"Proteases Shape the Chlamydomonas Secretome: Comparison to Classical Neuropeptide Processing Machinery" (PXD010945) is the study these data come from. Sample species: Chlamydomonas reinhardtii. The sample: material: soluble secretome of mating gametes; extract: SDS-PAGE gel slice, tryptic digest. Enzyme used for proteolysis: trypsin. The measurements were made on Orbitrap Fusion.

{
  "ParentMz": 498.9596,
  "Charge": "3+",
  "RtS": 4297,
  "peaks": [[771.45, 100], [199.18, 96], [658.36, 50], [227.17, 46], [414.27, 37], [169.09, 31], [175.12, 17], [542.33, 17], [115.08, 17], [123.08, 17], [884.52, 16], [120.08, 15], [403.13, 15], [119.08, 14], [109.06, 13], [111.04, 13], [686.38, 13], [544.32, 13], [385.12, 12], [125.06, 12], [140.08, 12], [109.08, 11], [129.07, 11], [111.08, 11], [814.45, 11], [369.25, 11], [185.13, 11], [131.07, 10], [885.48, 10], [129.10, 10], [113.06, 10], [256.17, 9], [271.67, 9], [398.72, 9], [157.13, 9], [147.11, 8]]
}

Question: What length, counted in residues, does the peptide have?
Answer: Residues: 15.

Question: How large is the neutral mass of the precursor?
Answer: Take the m/z, subtract 1.00728, multiply what remains by 3, and you get 1493.857 Da.

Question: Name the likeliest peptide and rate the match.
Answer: {"LLAALQAQGSPAVQK": "99%"}

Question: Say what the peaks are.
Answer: 129.10 is y1-H2O | 147.11 is y1 | 199.18 is a2 | 227.17 is b2 | 256.17 is int. LAA | 271.67 is y5²⁺ | 369.25 is b4 | 398.72 is y8-H2O²⁺ | 542.33 is y5 | 686.38 is y7 | 814.45 is y8 | 885.48 is y9

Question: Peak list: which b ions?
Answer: b2 and b4.

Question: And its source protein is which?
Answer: C3H1-type domain-containing protein (CHLRE_11g476200v5, A0A2K3D8C6), residues 691 to 705.